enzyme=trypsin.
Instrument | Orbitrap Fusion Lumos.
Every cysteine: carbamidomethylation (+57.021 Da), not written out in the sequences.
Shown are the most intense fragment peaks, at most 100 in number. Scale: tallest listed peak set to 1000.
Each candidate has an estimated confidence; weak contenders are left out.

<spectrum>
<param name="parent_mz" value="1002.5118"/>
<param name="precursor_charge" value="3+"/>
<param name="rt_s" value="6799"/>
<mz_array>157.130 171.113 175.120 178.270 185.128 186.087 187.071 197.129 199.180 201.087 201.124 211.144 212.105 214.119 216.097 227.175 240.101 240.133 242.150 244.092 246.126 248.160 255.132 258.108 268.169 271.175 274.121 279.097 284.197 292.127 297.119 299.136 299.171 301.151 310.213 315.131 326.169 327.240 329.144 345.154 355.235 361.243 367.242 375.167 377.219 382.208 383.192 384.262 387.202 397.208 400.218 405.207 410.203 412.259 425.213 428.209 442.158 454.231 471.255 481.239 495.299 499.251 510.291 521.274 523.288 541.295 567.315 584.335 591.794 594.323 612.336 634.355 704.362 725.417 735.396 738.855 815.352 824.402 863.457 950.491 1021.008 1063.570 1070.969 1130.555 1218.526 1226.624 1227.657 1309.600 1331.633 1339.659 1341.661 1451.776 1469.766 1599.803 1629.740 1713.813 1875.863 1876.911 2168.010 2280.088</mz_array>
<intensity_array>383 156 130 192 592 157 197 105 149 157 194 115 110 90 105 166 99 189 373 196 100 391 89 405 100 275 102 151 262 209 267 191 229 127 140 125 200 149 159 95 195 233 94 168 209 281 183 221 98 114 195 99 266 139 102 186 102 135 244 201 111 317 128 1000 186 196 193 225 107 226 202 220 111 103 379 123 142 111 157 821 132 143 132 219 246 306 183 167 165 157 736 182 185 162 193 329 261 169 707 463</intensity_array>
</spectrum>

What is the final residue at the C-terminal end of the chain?
K = lysine.

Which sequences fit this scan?
IAEGAGLILGAYYDEKDYLSQTICLTK
Match confidence: 98%

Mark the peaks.
- 248.160: y2
- 361.243: y3
- 521.274: y4
- 634.355: y5
- 735.396: y6
- 863.457: y7
- 950.491: y8
- 1063.570: y9
- 1226.624: y10
- 1341.661: y11
- 1469.766: y12
- 1713.813: y14
- 1876.911: y15
- 2168.010: y18
- 185.128: b2
- 499.251: b6
- 612.336: b7
- 725.417: b8
- 523.288: y9-H2O²⁺
- 1451.776: y12-H2O
- 481.239: b6-H2O
- 594.323: b7-H2O
- 824.402: b16-NH3²⁺
- 471.255: a6
- 584.335: a7
- 186.087: internal-GAG
- 242.150: internal-AGL
- 258.108: internal-AEG
- 284.197: internal-GLI
- 292.127: internal-GAY
- 299.171: internal-GAGL
- 315.131: internal-EGAG
- 329.144: internal-AEGA
- 355.235: internal-AGLI
- 375.167: internal-TIC
- 387.202: internal-ICL
- 442.158: internal-YYD

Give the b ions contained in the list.
b2, b6, b7 and b8.

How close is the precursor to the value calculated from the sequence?
By calculation the m/z is 1002.5107, which means an error of +1.1 ppm.

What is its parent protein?
Uncharacterized protein (g.36718, A0A1B6GTQ0, Cuerna arida), residues 57 to 83.

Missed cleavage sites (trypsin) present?
1 missed: after K16.